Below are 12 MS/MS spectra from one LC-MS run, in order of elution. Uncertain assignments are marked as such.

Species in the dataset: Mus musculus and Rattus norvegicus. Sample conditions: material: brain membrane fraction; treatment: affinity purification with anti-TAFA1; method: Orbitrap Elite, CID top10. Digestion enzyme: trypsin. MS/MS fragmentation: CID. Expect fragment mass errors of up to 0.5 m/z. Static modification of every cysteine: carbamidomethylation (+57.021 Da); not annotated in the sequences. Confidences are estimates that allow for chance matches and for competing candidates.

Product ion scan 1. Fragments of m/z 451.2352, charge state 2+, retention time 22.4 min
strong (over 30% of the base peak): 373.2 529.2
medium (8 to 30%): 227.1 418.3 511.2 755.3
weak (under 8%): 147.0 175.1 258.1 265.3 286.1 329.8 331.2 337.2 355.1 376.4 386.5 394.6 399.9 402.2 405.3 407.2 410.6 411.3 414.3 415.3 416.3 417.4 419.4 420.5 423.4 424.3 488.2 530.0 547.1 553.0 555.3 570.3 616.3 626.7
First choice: (+27.99)-SGLKDPEK
Match probability: 80%
Competing matches: -
Assigned peaks:
147.0: y1
286.1: b3
355.1: y3-H2O
373.2: y3
414.3: b4
488.2: y4
511.2: b5-H2O
529.2: b5
530.0: b5 13C
616.3: y5
755.3: b7

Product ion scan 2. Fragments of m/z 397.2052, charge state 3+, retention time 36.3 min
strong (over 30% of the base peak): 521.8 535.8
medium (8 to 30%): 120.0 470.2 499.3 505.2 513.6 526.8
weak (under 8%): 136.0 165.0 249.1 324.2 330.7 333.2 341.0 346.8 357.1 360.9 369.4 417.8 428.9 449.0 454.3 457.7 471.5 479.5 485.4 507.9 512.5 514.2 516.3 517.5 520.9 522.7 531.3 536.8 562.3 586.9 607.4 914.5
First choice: FKYGIE(-18.01)EHGK
Match probability: 75%
Competing matches: -
Assigned peaks:
120.0: F immonium
136.0: Y immonium
324.2: y3-NH3
341.0: y3
360.9: b6^2
457.7: y8^2
470.2: y4
513.6: b9-H2O^2 or y9-NH3^2
521.8: y9^2
914.5: y8

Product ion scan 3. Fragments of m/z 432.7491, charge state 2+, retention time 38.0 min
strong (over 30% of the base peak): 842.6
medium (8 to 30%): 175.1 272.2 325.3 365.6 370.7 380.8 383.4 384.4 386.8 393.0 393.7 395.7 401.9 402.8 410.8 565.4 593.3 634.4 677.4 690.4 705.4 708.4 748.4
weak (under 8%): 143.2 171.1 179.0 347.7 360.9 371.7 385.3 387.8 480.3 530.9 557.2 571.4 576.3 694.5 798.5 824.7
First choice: AVPVPEPR
Match probability: 50%
Competing matches: -
Assigned peaks:
143.2: a2
171.1: b2
175.1: y1
272.2: y2
347.7: y6^2
480.3: y4-H2O
565.4: a6
576.3: b6-NH3
593.3: b6
677.4: y6-NH3
690.4: b7
694.5: y6

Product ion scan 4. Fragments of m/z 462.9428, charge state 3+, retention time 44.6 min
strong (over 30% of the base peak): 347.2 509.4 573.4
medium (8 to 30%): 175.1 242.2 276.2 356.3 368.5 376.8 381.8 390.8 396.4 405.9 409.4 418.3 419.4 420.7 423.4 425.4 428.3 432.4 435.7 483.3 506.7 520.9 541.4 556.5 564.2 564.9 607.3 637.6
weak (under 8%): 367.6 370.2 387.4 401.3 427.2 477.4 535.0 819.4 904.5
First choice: LKGAILT(-18.01)TM(+15.99)LATR
Match probability: 45%
Competing matches: LKGAILTT(-18.01)M(+15.99)LATR [45%]
Assigned peaks for the first candidate:
175.1: y1
242.2: b2
276.2: y2
347.2: y3
370.2: b4
381.8: b8-H2O^2
387.4: y7-H2O^2
390.8: b8^2
396.4: y7^2
425.4: y12^3
483.3: b5
509.4: y9^2
520.9: b10^2
556.5: b11^2
573.4: y11^2
607.3: y5
637.6: y12^2
904.5: y8

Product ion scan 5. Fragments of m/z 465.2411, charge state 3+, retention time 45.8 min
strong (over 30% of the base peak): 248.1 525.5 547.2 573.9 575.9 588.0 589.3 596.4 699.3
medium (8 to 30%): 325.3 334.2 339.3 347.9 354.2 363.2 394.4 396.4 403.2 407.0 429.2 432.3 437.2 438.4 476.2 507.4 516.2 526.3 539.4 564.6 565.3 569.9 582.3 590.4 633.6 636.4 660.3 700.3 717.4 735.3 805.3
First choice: not identified

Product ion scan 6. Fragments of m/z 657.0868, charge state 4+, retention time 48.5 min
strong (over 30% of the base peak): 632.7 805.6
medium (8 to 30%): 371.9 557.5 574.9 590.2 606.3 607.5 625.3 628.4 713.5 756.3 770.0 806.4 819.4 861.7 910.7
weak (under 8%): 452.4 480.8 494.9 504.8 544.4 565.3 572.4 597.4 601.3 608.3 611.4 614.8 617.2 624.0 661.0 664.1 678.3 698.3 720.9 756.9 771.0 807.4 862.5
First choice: VAAGHELQPLAIVDQRPSSRASS(+79.97)R
Match probability: 25%
Competing matches: VAAGHELQPLAIVDQRPSSRAS(+79.97)SR [20%]; VAAGHELQPLAIVDQRPSS(+79.97)RASSR [20%]; VAAGHELQPLAIVDQRPS(+79.97)SRASSR [20%]
Assigned peaks for the first candidate:
452.4: b9^2
544.4: b11^2
557.5: y10-H3PO4^2
565.3: b6
606.3: y10^2
607.5: y16^3
628.4: b18^3
632.7: parent-H3PO4^4
678.3: b7
713.5: y12^2
720.9: y13-H3PO4^2
770.0: y13^2
805.6: y14^2
819.4: y22^3
861.7: y16-H3PO4^2 or y15^2
910.7: y16^2

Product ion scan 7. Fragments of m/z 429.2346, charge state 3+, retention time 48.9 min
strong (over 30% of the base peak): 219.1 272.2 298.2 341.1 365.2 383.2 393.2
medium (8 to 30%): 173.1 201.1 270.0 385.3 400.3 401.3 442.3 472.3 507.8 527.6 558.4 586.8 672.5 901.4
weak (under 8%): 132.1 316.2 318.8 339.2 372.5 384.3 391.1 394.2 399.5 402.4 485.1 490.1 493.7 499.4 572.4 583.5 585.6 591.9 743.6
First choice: IT(-18.01)QYLDAGGIPR
Match probability: 20%
Competing matches: ITQYLD(-18.01)AGGIPR [20%]
Assigned peaks for the first candidate:
272.2: y2
385.3: y3
442.3: y4
472.3: y9-H2O^2
507.8: b10^2
583.5: b5-H2O
586.8: y11^2
901.4: b9

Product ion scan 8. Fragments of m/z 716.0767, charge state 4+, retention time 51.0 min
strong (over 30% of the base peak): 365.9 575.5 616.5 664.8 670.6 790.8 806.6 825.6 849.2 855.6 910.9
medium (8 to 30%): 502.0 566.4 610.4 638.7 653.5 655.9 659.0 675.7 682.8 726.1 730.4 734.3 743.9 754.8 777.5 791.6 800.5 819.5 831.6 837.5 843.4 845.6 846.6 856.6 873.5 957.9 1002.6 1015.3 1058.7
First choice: MGQAGSTISNSHAQ(-17.03)PFDFPDDSQNAKK
Match probability: 50%
Competing matches: MGQAGSTISN(-17.03)SHAQPFDFPDDSQNAKK [15%]
Assigned peaks for the first candidate:
502.0: y9^2
575.5: y10^2
726.1: b15^2
743.9: y20^3
754.8: y13^2
777.5: y21^3
806.6: y22^3
825.6: y23^3
849.2: y24^3
910.9: y26^3
957.9: y17^2
1002.6: y9
1015.3: y18^2
1058.7: y19^2

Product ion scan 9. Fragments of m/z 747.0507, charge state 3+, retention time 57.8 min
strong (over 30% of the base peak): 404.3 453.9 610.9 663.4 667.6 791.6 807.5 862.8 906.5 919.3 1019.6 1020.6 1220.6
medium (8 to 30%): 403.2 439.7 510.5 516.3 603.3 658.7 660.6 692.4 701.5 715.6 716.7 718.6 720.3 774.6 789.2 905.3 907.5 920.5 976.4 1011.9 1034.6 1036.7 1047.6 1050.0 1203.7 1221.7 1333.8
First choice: none found

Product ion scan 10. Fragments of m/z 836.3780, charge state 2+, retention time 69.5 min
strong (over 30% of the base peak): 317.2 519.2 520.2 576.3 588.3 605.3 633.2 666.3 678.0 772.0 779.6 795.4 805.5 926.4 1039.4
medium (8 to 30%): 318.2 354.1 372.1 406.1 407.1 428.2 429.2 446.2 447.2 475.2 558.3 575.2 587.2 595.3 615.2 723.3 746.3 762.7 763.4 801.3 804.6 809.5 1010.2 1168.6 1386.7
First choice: (+27.99)-WSAMEIMEAYSVAR
Match probability: 35%
Competing matches: -
Assigned peaks:
520.2: y9^2
595.3: y5
615.2: b5-H2O
633.2: b5
666.3: y6
746.3: b6
795.4: y7
926.4: y8
1039.4: y9
1168.6: y10

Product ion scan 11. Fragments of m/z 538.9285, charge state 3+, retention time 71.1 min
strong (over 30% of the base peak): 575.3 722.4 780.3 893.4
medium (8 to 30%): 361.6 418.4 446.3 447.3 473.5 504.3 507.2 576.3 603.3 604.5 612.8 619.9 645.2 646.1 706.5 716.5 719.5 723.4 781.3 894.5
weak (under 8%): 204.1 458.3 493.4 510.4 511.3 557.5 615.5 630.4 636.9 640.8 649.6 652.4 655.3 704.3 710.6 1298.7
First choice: FT(-18.01)EEYQLFEELGK
Match probability: 30%
Competing matches: FTE(-18.01)EYQLFEELGK [25%]; FTEE(-18.01)YQLFEELGK [25%]
Assigned peaks for the first candidate:
204.1: y2
361.6: y6^2
418.4: y7^2
446.3: y4
473.5: y8-H2O^2
575.3: y5
576.3: y5 13C
640.8: b10-H2O^2
652.4: b5
704.3: y6-H2O
706.5: b11^2
722.4: y6
723.4: y6 13C
780.3: b6
781.3: b6 13C
893.4: b7
894.5: b7 13C
1298.7: b10

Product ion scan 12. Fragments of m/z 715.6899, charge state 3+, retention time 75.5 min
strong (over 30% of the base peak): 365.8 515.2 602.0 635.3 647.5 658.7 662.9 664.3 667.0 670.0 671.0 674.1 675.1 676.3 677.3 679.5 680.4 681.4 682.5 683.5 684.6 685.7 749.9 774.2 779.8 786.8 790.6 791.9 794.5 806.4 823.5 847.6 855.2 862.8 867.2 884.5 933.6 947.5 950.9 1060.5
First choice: IYQGT(-18.01)EADSIFSGFLIFPSA
Match probability: 10%
Competing matches: IYQGTE(-18.01)ADSIFSGFLIFPSA [10%]; IYQGTEADS(-18.01)IFSGFLIFPSA [5%]; IYQGTEAD(-18.01)SIFSGFLIFPSA [5%]
Assigned peaks for the first candidate:
647.5: y6
676.3: b13^2
749.9: b14^2
794.5: y7
806.4: b15^2
862.8: b16^2
947.5: b9
1060.5: b10